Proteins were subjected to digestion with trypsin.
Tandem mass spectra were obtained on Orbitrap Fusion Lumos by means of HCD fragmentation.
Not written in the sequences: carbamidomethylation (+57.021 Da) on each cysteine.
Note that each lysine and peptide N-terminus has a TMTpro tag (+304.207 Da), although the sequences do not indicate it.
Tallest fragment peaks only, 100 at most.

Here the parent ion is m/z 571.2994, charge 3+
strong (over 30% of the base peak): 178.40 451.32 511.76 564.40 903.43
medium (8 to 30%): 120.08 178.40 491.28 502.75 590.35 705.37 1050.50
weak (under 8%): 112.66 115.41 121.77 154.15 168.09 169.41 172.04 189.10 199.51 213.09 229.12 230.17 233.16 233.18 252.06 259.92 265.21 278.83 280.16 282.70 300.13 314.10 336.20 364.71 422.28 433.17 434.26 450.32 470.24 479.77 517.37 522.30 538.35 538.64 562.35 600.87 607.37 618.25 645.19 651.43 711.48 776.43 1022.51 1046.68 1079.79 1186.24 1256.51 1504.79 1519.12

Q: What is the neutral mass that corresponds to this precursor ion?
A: 1710.876 Da, the result of (m/z minus 1.00728) times 3.

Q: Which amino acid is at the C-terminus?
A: Lysine (K).

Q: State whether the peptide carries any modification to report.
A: Yes. To report: phosphorylation on S6.

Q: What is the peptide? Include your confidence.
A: EGVDES[+79.9663]FIK
Probability correct: 99%

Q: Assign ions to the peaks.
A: 451.32 [y1], 564.40 [y2], 282.70 [y2(2+)], 711.48 [y3], 434.26 [b1], 491.28 [b2], 590.35 [b3], 705.37 [b4], 903.43 [b6-H3PO4], 1050.50 [b7-H3PO4], 562.35 [a3], 538.64 [precursor-H3PO4(3+)], 120.08 [immonium F]

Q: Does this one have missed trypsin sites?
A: Zero.

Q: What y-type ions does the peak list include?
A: y1, y2 and y3.

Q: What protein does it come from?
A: HEAT repeat-containing protein 1 (HEATR1, Q9H583), residues 511 to 519.